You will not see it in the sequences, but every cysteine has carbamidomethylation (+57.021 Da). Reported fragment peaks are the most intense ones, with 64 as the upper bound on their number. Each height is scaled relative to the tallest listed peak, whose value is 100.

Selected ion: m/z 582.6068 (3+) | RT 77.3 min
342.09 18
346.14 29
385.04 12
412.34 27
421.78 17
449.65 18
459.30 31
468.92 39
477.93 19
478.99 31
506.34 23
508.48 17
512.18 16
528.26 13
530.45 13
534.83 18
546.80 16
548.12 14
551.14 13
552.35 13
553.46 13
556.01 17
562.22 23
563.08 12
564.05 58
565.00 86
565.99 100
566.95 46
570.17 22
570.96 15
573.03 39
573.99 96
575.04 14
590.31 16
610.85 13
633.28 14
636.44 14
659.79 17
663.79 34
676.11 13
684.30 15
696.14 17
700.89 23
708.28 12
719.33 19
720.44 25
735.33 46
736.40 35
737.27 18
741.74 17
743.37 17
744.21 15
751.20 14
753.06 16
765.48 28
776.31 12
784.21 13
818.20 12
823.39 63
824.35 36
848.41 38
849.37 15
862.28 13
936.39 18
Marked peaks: 346.14 is y3; 449.65 is b7^2+; 459.30 is y4; 506.34 is y8^2+; 590.31 is y5; 700.89 is b11^2+; 719.33 is y6; 735.33 is b6; 765.48 is y12^2+; 848.41 is y7; 849.37 is y7 M+1
Call: DTYQNLYEEMLAQK
P(correct): 99%
Next best: -
Elemental formula: C76H116N18O27S
Theoretical neutral mass: 1744.7978 Da
Precursor mass error: +0.4 ppm
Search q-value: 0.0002
Protein: Apolipoprotein B-100 (Apob, E9Q414)
Protein positions: 4090-4103

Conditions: Taxon: Mus musculus. Sample details: material: aortic arch; genotype: Ldlr knockout; medium: high-fat diet; time: 15 weeks of treatment; treatment: control antisense oligonucleotide (ASO-CT). Proteins were cut into peptides with trypsin. Instrument and fragmentation method: Orbitrap Fusion Lumos, CID. Fragment masses are of low resolution, good to about 0.5 m/z.